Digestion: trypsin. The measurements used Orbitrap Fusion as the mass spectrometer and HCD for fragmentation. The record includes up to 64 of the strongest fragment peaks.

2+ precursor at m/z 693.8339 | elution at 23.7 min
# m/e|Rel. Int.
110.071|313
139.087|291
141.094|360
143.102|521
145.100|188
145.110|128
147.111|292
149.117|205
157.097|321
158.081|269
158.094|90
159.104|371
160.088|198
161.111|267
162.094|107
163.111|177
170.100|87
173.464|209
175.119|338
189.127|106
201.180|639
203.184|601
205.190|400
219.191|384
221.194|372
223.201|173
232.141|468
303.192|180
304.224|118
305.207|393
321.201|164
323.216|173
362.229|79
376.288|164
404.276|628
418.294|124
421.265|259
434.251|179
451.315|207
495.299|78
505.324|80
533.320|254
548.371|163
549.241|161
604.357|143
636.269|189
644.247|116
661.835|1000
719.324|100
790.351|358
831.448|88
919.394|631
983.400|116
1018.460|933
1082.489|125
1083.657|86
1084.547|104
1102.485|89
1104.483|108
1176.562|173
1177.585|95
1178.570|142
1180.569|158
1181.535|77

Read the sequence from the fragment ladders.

Neutral mass 1385.653 Da (precursor m/z 693.8339, 2+).

Beginning at water plus a proton (19.018), read the y ions from the C-terminus:
y1 175.119: +156.101 = R
y2 232.141: +57.022 = G
y(n) 549.241: +317.100 = possibly M + W (order not shown)
y(n) 636.269: +87.028 = S
y(n) 983.400: +347.131 = residues not identified by this step
Step from the final y ion to the whole peptide (MH+): 403.26 = V with the terminal +304.21

b series | from N-terminus | start H+ (1.007):
b1 404.276: +403.269 = V with the terminal +304.21
b2 533.320: +129.044 = E
b3 604.357: +71.037 = A

From b 604.357, y 636.269 and the neutral mass: 147.04 = M(+15.99)

Combined: (+304.21)-VEAM(+15.99)S[gap 317.100]GR. These steps give only the mass of each gap.

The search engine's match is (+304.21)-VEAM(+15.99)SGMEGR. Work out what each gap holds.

The gap of 317.100 is GME, calculated 317.105.
Total: 1385.659 Da calculated, 1385.653 Da from the precursor.

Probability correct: 98%
Annotated peaks:
* 175.12 = y1
* 232.14 = y2
* 549.24 = y5
* 636.27 = y6
* 983.40 = y9
* 404.28 = b1
* 533.32 = b2
* 604.36 = b3
* 158.09 = y1-NH3
* 790.35 = y8-CH4SO
* 919.39 = y9-CH4SO
* 831.45 = b6-CH4SO
* 376.29 = a1
* 505.32 = a2
* 661.84 = p-CH4SO^2+